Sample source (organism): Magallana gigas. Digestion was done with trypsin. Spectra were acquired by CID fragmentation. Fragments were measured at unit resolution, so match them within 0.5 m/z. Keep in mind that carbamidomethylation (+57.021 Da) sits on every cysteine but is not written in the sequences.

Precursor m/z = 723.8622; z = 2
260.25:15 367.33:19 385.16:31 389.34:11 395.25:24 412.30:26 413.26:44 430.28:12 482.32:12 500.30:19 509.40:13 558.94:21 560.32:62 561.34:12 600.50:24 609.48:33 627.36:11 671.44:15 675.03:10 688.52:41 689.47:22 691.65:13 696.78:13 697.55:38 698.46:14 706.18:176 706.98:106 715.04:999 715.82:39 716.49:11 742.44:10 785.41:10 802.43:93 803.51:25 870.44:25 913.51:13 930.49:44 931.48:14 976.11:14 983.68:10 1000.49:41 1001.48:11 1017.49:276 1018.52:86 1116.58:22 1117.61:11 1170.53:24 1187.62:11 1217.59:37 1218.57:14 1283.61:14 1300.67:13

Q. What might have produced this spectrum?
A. QTTVSQNQGNELK [0.99]

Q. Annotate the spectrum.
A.
parent-H2O++ 715.04
y9 1017.49
y7 802.43
y9 M+1 1018.52
y5 560.32
b4-NH3 413.26
y8 930.49
y9-NH3 1000.49
y6 688.52
y11 1217.59
y11++ 609.48
b4-H2O 412.30
y7 M+1 803.51
b8-NH3 870.44
b11-NH3 1170.53
y11-H2O++ 600.50
y10 1116.58
y6 M+1 689.47
y10++ 558.94
y2 260.25
y11 M+1 1218.57
y8 M+1 931.48
y5 M+1 561.34
y9-NH3 M+1 1001.48
y10 M+1 1117.61